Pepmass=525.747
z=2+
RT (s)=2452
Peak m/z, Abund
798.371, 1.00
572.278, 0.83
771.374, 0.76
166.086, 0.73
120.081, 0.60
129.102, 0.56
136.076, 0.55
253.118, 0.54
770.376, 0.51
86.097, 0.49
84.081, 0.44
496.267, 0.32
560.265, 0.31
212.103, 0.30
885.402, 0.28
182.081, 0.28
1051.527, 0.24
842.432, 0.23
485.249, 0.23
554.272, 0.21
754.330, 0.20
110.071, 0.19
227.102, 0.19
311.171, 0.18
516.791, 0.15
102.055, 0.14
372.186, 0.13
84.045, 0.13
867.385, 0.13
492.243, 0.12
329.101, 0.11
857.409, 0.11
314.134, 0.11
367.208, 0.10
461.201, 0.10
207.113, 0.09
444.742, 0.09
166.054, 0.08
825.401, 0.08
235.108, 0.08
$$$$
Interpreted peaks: y1 166.086, y2 253.118, b4 485.249, b5 572.278, b7 798.371, b8 885.402, y2-H2O 235.108, y4-H2O 461.201, b5-H2O 554.272, b8-H2O 867.385, a7 770.376, a8 857.409, internal ESP 314.134, Imm-E-H2O 84.045, Imm-E 102.055, Imm-F 120.081
Peptide: RQAESPESF (very high)
Mods: none
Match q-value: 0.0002
Stretches of unproven order: R1-E4, P6-E7

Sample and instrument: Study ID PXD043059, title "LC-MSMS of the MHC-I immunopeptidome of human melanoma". Derived from Homo sapiens. The sample: extract: MHC class I immunoprecipitated peptides. Enzyme: none (no digestion step). Analysis was carried out on orbitrap.